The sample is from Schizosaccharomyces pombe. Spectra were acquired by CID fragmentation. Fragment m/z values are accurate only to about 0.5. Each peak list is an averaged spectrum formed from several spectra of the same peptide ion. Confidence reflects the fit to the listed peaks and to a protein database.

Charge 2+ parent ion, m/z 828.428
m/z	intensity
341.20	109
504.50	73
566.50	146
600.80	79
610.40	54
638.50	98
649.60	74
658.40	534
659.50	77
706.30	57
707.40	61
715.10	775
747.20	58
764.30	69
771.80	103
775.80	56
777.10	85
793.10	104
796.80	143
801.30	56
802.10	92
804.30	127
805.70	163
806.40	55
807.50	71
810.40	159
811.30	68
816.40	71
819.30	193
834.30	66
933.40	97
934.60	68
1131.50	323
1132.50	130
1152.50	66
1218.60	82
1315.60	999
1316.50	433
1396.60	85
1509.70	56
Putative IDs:
#1 LNLPSPTVSQDELDK	99%
Calculated monoisotopic mass: 1654.8414 Da | Explained intensity: 73% | From protein: Pre-mRNA-splicing factor cdc5 (cdc5, P39964) | Location: 312-326 | Order not shown by the fragments: P6-T7, Q10-D11, E12-D14
Assignments: 341.20 (b3), 566.50 (y10^2), 600.80 (y11-H2O^2), 658.40 (y12^2), 715.10 (y13^2), 747.20 (y6), 771.80 (y14^2), 804.30 (b8-H2O), 816.40 (y7-H2O), 819.30 (precursor-H2O^2), 834.30 (y7), 933.40 (y8), 934.60 (y8 isotope), 1131.50 (y10), 1132.50 (y10 isotope), 1152.50 (b11), 1218.60 (y11), 1315.60 (y12), 1316.50 (y12 isotope), 1509.70 (b14)